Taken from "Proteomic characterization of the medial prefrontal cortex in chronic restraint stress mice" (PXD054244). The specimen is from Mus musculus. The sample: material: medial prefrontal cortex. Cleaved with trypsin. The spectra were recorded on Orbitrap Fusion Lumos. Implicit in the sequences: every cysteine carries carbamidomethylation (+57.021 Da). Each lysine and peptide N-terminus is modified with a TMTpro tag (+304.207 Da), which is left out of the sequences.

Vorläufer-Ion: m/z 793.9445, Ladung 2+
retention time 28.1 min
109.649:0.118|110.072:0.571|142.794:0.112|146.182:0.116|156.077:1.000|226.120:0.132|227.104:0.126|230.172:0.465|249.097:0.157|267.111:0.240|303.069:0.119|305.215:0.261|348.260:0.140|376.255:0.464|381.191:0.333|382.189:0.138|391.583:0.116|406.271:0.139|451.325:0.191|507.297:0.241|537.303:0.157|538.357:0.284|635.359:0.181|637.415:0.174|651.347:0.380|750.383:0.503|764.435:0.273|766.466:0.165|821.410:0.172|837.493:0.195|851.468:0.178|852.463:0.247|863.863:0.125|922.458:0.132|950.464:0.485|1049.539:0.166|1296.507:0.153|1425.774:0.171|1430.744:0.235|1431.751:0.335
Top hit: AMQDAEVSK
Probability correct: 0.99
Competing matches: nothing close
Mods: only the fixed ones
Chemical formula: C55[13C]14H117N13[15N]4O22S
Intensity explained: 37%
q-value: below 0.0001
From protein: Stress-70 protein, mitochondrial (Hspa9, P38647)
Species: Mus musculus
Precursor neutral mass: 1585.874 Da
Order not shown by the fragments: none
Matched peaks: [(305.215, "cleaved tag"), (348.260, "a1"), (376.255, "b1"), (451.325, "y1"), (507.297, "b2"), (538.357, "y2"), (635.359, "b3"), (637.415, "y3"), (750.383, "b4"), (766.466, "y4"), (821.410, "b5"), (837.493, "y5"), (950.464, "b6"), (1049.539, "b7")]
Apparently also in the isolation window: TMNISPEQPQH (2+), giving y1 156.077, y3 381.191, b2 537.303, b3 651.347, b4 764.435, b5 851.468, b10 1430.744